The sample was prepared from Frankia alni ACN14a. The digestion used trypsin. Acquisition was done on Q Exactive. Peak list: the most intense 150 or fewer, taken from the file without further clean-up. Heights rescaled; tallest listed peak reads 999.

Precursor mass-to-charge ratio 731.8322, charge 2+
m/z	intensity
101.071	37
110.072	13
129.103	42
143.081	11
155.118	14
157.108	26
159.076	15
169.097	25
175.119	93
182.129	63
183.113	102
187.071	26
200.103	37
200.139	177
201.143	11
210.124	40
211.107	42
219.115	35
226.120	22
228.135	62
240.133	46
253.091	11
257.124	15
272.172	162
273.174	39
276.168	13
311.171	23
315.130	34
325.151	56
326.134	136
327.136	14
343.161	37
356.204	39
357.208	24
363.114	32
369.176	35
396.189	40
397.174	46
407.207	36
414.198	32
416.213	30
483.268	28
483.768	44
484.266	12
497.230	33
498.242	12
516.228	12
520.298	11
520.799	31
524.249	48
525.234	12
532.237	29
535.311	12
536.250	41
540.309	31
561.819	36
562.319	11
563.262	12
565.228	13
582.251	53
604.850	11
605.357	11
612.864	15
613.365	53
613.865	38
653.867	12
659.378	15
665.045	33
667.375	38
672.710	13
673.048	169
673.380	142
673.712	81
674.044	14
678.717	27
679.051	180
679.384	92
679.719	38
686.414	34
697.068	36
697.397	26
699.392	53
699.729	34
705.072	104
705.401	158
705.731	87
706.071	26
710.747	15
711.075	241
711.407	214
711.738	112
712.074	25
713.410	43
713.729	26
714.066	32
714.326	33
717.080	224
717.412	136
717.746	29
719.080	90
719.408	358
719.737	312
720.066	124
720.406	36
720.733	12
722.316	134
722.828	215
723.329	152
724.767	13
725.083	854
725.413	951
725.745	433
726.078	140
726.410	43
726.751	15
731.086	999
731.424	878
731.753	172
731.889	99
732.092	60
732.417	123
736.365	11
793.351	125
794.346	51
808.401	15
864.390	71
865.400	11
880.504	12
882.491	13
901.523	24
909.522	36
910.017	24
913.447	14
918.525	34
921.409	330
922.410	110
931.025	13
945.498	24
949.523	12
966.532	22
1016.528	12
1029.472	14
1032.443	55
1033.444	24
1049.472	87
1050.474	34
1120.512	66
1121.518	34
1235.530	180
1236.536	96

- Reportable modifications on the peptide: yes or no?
  No, none.

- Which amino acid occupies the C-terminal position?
  It is arginine (R).

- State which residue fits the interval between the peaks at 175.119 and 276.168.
  The residue matching the gap of 101.049 is threonine (T), residue mass 101.048.

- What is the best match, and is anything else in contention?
  QVDAQGAAGEEMTR
Estimated probability: 99%

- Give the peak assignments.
    101.071 a1
  157.108 y1-H2O
  175.119 y1
  200.103 GAA internal
  200.139 a2
  201.143 a2 isotope
  210.124 b2-H2O
  211.107 b2-NH3
  228.135 b2
  257.124 AQG internal
  276.168 y2
  315.130 DAQ internal
  325.151 b3-H2O
  326.134 b3-NH3
  327.136 b3-NH3 isotope
  343.161 b3
  396.189 b4-H2O
  407.207 y3
  414.198 b4
  516.228 y10-H2O(2+)
  524.249 b5-H2O
  525.234 y10(2+)
  536.250 y4
  582.251 b6-NH3
  722.316 y6
  722.828 p-H2O(2+)
  723.329 p-H2O(2+) isotope
  793.351 y7
  864.390 y8
  865.400 y8 isotope
  921.409 y9
  922.410 y9 isotope
  1032.443 y10-NH3
  1033.444 y10-NH3 isotope
  1049.472 y10
  1050.474 y10 isotope
  1120.512 y11
  1121.518 y11 isotope
  1235.530 y12
  1236.536 y12 isotope

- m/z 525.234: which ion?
  m/z 525.234 = y10(2+); the last 10 residues (QGAAGEEMTR), charge 2+.

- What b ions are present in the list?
  b2, b3 and b4.

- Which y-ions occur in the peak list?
  y1, y2, y3, y4, y6, y7, y8, y9, y10, y11 and y12.